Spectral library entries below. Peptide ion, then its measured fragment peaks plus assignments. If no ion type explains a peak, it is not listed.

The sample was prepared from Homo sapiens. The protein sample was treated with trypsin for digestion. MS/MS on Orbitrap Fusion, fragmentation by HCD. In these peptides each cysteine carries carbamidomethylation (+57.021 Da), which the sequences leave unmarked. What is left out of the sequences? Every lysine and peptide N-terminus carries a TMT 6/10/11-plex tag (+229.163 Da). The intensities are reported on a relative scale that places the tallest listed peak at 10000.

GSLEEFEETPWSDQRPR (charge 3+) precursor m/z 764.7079
{120.080, 4189} imm(F)
{175.118, 1952} y1
{230.169, 10000} whole tag
{272.171, 1648} y2
{278.668, 3015} y4(2+)
{374.223, 627} b2
{487.307, 1165} b3
{521.263, 1487} y8(2+)
{539.307, 1024} y4-NH3
{556.331, 1118} y4
{571.788, 696} y9(2+)
{616.349, 2252} b4
{717.401, 760} a5
{741.363, 897} y6-NH3
{745.391, 4312} b5
{758.392, 583} y6
{892.460, 1866} b6
{944.473, 536} y7
{1021.497, 1778} b7
{1024.490, 1580} y8-NH3
{1041.522, 1148} y8
{1150.544, 1347} b8
{1251.601, 566} b9
Certainty: 99%

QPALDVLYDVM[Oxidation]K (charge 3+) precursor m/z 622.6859
{136.075, 4480} imm(Y)
{187.107, 1053} DV-CO internal
{215.103, 203} DV internal
{229.118, 617} LD internal
{230.170, 3149} whole tag
{251.103, 433} YD-CO internal
{262.158, 182} y2(2+)
{279.098, 540} YD internal
{282.180, 229} PAL internal
{311.692, 395} y3(2+)
{330.235, 468} a1
{358.228, 3704} b1
{376.275, 3855} y1
{392.177, 265} LYD internal
{397.206, 684} PALD internal
{459.312, 2773} y2-CH4SO
{523.310, 1971} y2
{526.316, 2164} b3
{558.380, 1909} y3-CH4SO
{639.402, 912} b4
{673.405, 2340} y4-CH4SO
{737.404, 1132} y4
{754.428, 10000} b5
{825.498, 257} a6
{836.468, 1203} b6-NH3
{853.494, 3081} b6
{900.467, 837} y5
{966.585, 958} b7
{1244.660, 240} b9
Certainty: 99%

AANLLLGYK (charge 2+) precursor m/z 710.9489
{136.075, 783} imm(Y)
{186.086, 295} AN internal
{230.169, 10000} whole tag
{273.212, 1441} a1
{299.170, 320} ANL internal
{301.206, 2072} b1
{344.248, 670} a2
{372.242, 1502} b2
{376.274, 2562} y1
{458.286, 526} a3
{486.285, 3353} b3
{521.327, 486} y2-H2O
{539.332, 991} y2
{571.376, 1369} a4
{596.357, 3062} y3
{599.369, 3442} b4
{822.520, 1391} y5
{825.539, 1412} b6
{882.558, 1094} b7
{935.603, 483} y6
{1045.618, 425} b8
{1049.654, 663} y7
{1120.687, 641} y8
Certainty: 99%

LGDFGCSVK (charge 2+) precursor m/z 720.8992
{120.080, 992} imm(F)
{133.043, 702} imm(C(cam))
{230.170, 10000} whole tag
{315.258, 1602} a1
{343.253, 1438} b1
{376.274, 3757} y1
{400.276, 493} b2
{475.344, 685} y2
{515.301, 4040} b3
{562.375, 825} y3
{634.373, 233} a4
{662.368, 487} b4
{711.893, 307} parent-H2O(2+)
{712.384, 314} parent-NH3(2+)
{779.425, 873} y5
{851.424, 518} a6
{879.415, 675} b6
{926.493, 2043} y6
{966.453, 759} b7
{1037.525, 387} a8
{1041.513, 277} y7
{1065.529, 471} b8
{1098.540, 1347} y8
Certainty: 99%

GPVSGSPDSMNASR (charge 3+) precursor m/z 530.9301
{158.092, 1981} y1-NH3
{175.118, 10000} y1
{230.169, 4498} whole tag
{287.191, 782} b1
{483.313, 618} b3
{570.344, 618} b4
{627.366, 843} b5
{665.299, 1040} y6
{686.398, 786} a6
{714.397, 627} b6
{780.329, 775} y7
Certainty: 99%